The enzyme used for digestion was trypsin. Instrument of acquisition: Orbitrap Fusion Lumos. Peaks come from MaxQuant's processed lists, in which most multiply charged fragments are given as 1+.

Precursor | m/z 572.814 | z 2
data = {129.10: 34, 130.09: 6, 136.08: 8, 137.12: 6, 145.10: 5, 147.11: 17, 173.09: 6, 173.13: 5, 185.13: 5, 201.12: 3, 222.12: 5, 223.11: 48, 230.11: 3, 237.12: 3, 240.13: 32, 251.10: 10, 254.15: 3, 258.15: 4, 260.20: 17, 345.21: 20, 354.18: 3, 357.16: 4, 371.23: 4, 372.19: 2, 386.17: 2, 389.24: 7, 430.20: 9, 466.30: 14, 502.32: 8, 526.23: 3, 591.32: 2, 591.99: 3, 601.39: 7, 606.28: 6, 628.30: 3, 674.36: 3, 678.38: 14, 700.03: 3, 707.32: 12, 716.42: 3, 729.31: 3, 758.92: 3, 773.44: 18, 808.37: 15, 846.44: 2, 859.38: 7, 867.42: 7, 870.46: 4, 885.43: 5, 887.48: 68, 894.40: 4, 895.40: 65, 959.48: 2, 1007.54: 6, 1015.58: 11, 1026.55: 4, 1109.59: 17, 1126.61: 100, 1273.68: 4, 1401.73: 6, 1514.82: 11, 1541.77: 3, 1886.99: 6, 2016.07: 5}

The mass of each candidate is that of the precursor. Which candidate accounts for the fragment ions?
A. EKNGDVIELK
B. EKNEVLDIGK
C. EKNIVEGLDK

It's A: EKNGDVIELK. Matched b and y ions: 12 for A, 6 for B and 6 for C.

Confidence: 99%
Fragment matches:
- y1-H2O, 129.10
- y1-NH3, 130.09
- y1, 147.11
- b2-H2O, 240.13
- b2, 258.15
- y2, 260.20
- b3-H2O, 354.18
- y3-H2O, 371.23
- b3, 372.19
- internal NGDV, 386.17
- y3, 389.24
- y4, 502.32
- b5-H2O, 526.23
- y5, 601.39
- y6, 716.42
- y7, 773.44
- b8-H2O, 867.42
- y8-NH3, 870.46
- b8, 885.43
- y8, 887.48
- y9, 1015.58